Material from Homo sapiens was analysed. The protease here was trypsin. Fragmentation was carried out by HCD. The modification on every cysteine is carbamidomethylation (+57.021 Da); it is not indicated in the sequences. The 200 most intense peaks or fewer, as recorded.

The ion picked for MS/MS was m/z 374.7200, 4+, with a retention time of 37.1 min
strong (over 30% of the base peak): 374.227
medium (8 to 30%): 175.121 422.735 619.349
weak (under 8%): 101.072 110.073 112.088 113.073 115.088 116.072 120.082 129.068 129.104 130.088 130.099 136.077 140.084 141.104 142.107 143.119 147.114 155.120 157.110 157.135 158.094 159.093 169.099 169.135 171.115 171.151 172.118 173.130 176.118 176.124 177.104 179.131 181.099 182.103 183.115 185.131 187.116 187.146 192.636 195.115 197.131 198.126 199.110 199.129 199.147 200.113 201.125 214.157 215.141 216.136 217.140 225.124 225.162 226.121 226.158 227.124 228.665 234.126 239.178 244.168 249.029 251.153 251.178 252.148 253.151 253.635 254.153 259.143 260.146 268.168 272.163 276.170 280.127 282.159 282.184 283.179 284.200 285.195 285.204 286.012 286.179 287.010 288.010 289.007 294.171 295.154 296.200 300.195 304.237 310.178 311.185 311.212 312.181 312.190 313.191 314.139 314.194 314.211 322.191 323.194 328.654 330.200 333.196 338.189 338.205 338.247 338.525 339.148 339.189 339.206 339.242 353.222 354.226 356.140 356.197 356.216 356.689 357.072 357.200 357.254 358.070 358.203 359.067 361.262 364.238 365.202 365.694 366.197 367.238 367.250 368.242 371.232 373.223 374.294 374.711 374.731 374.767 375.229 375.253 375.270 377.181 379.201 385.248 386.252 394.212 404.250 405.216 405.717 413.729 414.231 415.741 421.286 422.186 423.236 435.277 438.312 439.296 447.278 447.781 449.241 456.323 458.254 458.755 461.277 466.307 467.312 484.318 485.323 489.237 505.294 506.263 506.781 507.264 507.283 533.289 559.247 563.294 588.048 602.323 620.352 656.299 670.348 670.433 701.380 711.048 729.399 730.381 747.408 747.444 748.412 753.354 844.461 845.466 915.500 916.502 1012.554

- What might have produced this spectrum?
  VAITVPAPQLGHHR, almost certain, 99%

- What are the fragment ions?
  101.072: imm Q, 110.073: imm H, 112.088: imm R-17, 141.104: int PA-28, 142.107: int PA-28+i, 143.119: a2, 157.110: y1-18, 157.135: int AI-28, 158.094: y1-17, 169.099: int PA, 169.135: int VP-28, 171.115: b2, 172.118: b2+i, 173.130: int TV-28, 175.121: y1, 183.115: int TV-18, 185.131: int AI, 187.146: int IT-28, 197.131: int VP, 198.126: int PQ-28, 199.129: int PQ-28+i, 201.125: int TV, 215.141: int IT, 225.124: y3^2, 226.121: int PQ, 227.124: int PQ+i, 253.635: y4^2, 268.168: int VPA, 282.159: y7^3, 284.200: b3, 285.204: b3+i, 286.179: int AIT, 294.171: y2-18, 295.154: y2-17, 296.200: int ITV-18, 310.178: y5^2, 312.181: y2, 314.211: int ITV, 338.189: y9^3, 338.525: y9^3+i, 339.206: int PQL, 357.254: a4, 365.694: y6-17^2, 366.197: y6-17^2+i, 367.238: b4-18, 368.242: b4-18+i, 385.248: b4, 386.252: b4+i, 394.212: int PAPQ, 422.735: y7^2, 423.236: y7^2+i, 449.241: y3, 456.323: a5, 458.254: y8^2, 458.755: y8^2+i, 466.307: b5-18, 467.312: b5-18+i, 484.318: b5, 485.323: b5+i, 489.237: y4-17, 506.263: y4, 506.781: y9^2, 507.264: y4+i, 507.283: y9^2+i, 533.289: int PQLGH, 602.323: y5-17, 619.349: y5, 620.352: y5+i, 670.348: int PQLGHH, 730.381: y6-17, 747.408: y6, 748.412: y6+i, 844.461: y7, 845.466: y7+i, 915.500: y8, 916.502: y8+i, 1012.554: y9

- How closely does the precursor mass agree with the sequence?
  Calculated m/z 374.7178 implies an error of +6.0 ppm.

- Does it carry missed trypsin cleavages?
  No site was missed.

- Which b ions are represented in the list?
  b2, b3, b4 and b5.